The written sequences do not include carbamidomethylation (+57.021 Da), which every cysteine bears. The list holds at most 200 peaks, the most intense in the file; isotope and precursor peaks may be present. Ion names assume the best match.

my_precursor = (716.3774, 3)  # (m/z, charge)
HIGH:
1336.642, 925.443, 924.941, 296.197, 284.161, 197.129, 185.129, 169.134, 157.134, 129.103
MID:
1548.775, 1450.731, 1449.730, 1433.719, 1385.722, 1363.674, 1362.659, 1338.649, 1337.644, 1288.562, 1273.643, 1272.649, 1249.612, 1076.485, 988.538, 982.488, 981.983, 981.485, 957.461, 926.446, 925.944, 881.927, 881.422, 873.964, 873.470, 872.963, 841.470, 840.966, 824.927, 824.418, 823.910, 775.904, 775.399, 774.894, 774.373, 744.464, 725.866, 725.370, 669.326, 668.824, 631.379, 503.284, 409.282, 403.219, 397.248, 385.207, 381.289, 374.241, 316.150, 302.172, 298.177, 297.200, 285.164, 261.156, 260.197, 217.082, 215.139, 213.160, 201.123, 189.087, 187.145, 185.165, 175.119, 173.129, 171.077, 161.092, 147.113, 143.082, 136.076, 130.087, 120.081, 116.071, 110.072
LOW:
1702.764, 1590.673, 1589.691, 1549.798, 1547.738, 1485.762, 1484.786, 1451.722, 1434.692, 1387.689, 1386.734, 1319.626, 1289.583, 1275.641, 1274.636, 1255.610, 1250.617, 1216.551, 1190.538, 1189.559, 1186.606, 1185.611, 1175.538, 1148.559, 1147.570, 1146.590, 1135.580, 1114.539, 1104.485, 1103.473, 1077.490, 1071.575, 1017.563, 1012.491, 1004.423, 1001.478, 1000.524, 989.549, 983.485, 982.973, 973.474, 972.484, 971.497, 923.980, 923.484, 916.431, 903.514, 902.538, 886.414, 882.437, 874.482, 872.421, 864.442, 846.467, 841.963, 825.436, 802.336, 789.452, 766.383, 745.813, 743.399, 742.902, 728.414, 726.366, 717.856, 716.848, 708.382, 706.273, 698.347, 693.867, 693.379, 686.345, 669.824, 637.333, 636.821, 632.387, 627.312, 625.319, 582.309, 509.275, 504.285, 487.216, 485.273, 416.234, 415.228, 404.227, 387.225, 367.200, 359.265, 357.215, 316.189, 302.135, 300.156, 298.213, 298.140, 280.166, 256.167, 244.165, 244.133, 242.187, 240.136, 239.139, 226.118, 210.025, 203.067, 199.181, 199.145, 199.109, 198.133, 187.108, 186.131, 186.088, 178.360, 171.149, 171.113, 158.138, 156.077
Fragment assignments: internal PVV at 296.197, b3-H2O at 284.161, y1-H2O at 129.103, y11 at 1336.642, b2 at 189.087, y1 at 147.113, y15^2 M+1 at 873.470, y15^2 at 872.963, b4 at 403.219, y2 at 261.156, y11-CH4SO at 1272.649, y11 M+1 at 1337.644, y5 at 631.379, a2 at 161.092, b2-H2O at 171.077, y12 at 1449.730, y11^2 at 668.824, y1-NH3 at 130.087, y4 at 503.284, y12^2 at 725.370, internal TPV at 298.177, y11-CH4SO M+1 at 1273.643, y3 at 374.241, y12 M+1 at 1450.731, y15^2 M+2 at 873.964, y12-CH4SO at 1385.722, y15-CH4SO^2 at 840.966, y8 at 988.538, internal PVVI at 409.282, y11^2 M+1 at 669.326, internal PVV M+1 at 297.200, y12^2 M+1 at 725.866, y6 at 744.464, internal TPVV at 397.248, b3-H2O M+1 at 285.164, y11 M+2 at 1338.649, y15-CH4SO^2 M+1 at 841.470, b4-H2O at 385.207, b3 at 302.172, y10 at 1249.612, y5 M+1 at 632.387, y12-CH4SO M+1 at 1386.734, y10-CH4SO at 1185.611, y12^2 M+2 at 726.366, y8 M+1 at 989.549, y11-NH3 at 1319.626, y12 M+2 at 1451.722, y2-NH3 at 244.133, b4 M+1 at 404.227, y16^2 at 923.484, y11^2 M+2 at 669.824, y16^2 M+1 at 923.980, y3-NH3 at 357.215, y13-NH3^2 at 766.383, y15-NH3^2 at 864.442, y10-CH4SO M+1 at 1186.606, y10 M+1 at 1250.617, y9-CH4SO at 1071.575, internal TLT at 316.189, y4 M+1 at 504.285, internal TPV-H2O at 280.166, y11-CH4SO M+2 at 1274.636, y4-H2O at 485.273
Peptide candidates: {"STLTPVVISNM(ox)DEIKELNK": "99%"}
Modifications: oxidation on M11; Chemical formula: C92H159N23O33S; Theoretical neutral mass: 2146.1191 Da; Precursor error: -4.1 ppm; Cleavages seen: 13 of 18; Protein: PTS system glucose-specific EIIA component (VC_0964, Q9KTD8); Location: 134-152; Precursor neutral mass: 2146.110 Da; Residues the ladder does not order: S1-T2, P5-V7, N10-M11, D12-E13

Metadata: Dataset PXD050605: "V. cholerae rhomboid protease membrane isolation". Sampled organism(s): Vibrio cholerae O1 biovar El Tor str. N16961. Recorded for this sample: strain: N16961; material: membrane fraction; fraction: gel band 10. The proteins underwent trypsin digestion. The instrument in this experiment was Orbitrap Fusion Lumos.